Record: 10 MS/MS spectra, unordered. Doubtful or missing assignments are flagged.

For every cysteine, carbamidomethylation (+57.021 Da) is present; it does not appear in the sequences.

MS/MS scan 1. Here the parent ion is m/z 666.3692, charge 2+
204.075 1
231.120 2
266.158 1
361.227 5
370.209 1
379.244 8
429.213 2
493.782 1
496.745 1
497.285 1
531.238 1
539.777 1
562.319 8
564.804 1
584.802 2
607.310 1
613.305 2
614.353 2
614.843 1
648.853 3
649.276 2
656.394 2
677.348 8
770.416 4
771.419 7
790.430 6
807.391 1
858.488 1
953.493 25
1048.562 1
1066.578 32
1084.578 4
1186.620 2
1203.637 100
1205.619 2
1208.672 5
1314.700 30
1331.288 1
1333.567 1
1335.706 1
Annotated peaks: y4 562.32 | y5 677.35 | y6 790.43 | y7 953.49 | y8 1066.58 | y9 1203.64 | b2 266.16 | b3 379.24 | b6 770.42 | b8 1084.58 | y8-H2O 1048.56 | y9-NH3 1186.62 | b9-NH3 2+ 584.80 | int(DK[Lactyl]NT) 531.24
Leading candidate: KHIYIDK[Lactyl]NTK [85%] or something else [15%]

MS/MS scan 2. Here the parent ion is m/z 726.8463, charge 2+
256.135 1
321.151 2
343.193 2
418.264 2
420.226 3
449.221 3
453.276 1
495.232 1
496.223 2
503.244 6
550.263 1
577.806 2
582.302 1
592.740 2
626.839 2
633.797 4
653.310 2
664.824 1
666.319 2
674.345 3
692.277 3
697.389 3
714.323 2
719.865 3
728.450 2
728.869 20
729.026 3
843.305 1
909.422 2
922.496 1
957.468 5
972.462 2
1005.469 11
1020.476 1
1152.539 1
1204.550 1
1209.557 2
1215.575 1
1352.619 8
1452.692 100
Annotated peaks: y8 1005.47 | y8 2+ 503.24 | y9 1152.54 | y10 1209.56 | y11 2+ 633.80
Leading candidate: VSGGFPEDSSKEK[hydroxyisobutyryl] [30%] or VSGGFPEDSSK[hydroxyisobutyryl]EK [5%] or something else [65%]
Localization is not certain.

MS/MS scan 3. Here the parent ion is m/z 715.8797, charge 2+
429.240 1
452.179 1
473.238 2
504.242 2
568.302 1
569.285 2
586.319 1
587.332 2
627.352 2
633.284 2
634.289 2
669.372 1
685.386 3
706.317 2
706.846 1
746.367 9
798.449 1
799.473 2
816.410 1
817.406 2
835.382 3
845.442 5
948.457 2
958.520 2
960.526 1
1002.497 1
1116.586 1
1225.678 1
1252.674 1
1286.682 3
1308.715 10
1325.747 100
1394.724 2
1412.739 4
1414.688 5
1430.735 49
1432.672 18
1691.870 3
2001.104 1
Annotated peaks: y4 504.24 | y5 633.28 | y6 746.37 | y7 845.44 | y8 958.52 | y10 1286.68 | b4 473.24 | b5 586.32 | b6 685.39 | b5-H2O 568.30
Leading candidate: GSNK[hydroxyisobutyryl]LVIEEAER [25%] or something else [75%]

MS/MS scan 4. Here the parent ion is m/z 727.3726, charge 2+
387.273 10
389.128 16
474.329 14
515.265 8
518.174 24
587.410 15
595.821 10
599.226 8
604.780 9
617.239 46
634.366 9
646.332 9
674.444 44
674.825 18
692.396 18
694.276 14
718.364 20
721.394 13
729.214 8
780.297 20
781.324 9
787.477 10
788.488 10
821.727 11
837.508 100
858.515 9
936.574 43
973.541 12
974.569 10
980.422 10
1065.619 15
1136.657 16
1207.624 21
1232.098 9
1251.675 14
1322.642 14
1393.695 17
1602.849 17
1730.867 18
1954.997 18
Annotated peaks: y3 474.33 | y4 587.41 | y5 674.44 | y6 837.51 | y7 936.57 | y8 1065.62 | y9 1136.66 | y10 1251.68 | b4 389.13 | b5 518.17 | b6 617.24 | b7 780.30 | b9 980.42 | b6-H2O 599.23 | prec-H2O 2+ 718.36
Leading candidate: DSDAEVYSIIK[hydroxyisobutyryl]K [85%] or DSDAEVYSIIKK[hydroxyisobutyryl] [5%]
Localization is not certain.

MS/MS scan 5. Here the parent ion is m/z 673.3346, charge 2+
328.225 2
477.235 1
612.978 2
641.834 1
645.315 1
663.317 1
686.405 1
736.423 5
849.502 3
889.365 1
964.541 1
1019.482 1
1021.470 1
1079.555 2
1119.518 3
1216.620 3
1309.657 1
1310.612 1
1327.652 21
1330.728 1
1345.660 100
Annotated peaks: y5 736.42 | y6 849.50 | y7 964.54 | y8 1079.56 | y9 1216.62 | prec 1345.66
Leading candidate: EHDDIFDK[hydroxyisobutyryl]LK [25%] or EHDDIFDKLK[hydroxyisobutyryl] [15%] or something else [60%]
Localization is not certain.

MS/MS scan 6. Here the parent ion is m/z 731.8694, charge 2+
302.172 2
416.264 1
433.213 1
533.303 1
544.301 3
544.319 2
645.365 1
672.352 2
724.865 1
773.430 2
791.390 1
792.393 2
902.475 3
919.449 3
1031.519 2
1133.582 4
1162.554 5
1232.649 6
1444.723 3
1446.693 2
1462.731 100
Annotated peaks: y5 533.30 | y7 791.39 | y8 919.45 | y9 1133.58 | y10 1232.65 | b4 544.30 | b5 672.35 | a3 302.17 | prec 1462.73
Leading candidate: TEVK[hydroxyisobutyryl]QEESGTLR [40%] or something else [60%]

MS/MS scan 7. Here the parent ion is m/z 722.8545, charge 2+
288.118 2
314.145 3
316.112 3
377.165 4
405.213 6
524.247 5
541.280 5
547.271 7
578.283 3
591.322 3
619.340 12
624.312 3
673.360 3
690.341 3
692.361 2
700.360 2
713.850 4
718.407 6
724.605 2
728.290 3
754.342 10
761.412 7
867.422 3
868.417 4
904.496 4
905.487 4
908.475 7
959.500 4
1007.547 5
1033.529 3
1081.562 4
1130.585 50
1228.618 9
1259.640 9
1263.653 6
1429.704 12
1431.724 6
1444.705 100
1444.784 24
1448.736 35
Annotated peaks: y6 754.34 | y7 867.42 | y8 1081.56 | y8 2+ 541.28 | y9 1228.62 | b4 578.28 | b5-H2O 673.36 | prec-H2O 2+ 713.85 | prec 1444.71
Leading candidate: SEFK[hydroxyisobutyryl]LNTYNDK [40%] or something else [60%]

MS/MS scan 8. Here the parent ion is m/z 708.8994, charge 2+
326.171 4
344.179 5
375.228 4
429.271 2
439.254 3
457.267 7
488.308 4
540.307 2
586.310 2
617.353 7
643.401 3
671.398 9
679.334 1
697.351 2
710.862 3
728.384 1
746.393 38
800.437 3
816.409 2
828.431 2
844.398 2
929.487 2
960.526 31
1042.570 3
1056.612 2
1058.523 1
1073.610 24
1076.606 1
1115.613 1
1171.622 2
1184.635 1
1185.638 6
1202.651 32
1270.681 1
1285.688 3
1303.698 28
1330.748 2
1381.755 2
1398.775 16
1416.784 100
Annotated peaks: y3 375.23 | y4 488.31 | y5 617.35 | y6 746.39 | y7 960.53 | y8 1073.61 | y9 1202.65 | y10 1303.70 | b3 344.18 | b4 457.27 | b5 671.40 | b6 800.44 | b7 929.49 | b8 1042.57 | b9 1171.62 | b9 2+ 586.31 | b10 1270.68 | y6-H2O 728.38 | y9-H2O 1184.64 | y9-NH3 1185.64 | y10-H2O 1285.69 | b3-H2O 326.17 | b4-H2O 439.25 | a4 429.27 | a5 643.40 | prec 1416.78
Leading candidate: ITELK[hydroxyisobutyryl]EEIEVK [90%]

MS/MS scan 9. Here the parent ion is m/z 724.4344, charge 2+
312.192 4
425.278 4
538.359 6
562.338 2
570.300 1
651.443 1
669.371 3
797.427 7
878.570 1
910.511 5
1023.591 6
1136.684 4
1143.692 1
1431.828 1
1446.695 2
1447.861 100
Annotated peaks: y7 797.43 | y8 910.51 | y9 1023.59 | y10 1136.68 | b2 312.19 | b3 425.28 | b4 538.36 | b5 651.44 | prec 1447.86
Leading candidate: K[hydroxyisobutyryl]PLIIYKNGTSK [40%] or something else [60%]

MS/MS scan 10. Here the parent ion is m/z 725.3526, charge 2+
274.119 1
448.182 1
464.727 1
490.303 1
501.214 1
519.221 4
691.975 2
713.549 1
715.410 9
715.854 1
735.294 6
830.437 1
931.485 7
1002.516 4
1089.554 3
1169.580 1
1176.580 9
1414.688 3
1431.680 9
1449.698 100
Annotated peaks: y3 490.30 | y5 715.41 | y6 830.44 | y7 931.49 | y8 1002.52 | y9 1089.55 | y10 1176.58 | b2 274.12 | b4 448.18 | b5 519.22 | b7 735.29 | b5-H2O 501.21 | prec 1449.70
Leading candidate: CLSSATDPQTK[hydroxyisobutyryl]R [90%]

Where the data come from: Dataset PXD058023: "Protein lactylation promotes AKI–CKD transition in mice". Species: Mus musculus. Peptides were generated by digestion with trypsin. Recorded on timsTOF Pro. Fragment m/z values are singly charged equivalents where a charge could be assigned, and as recorded otherwise.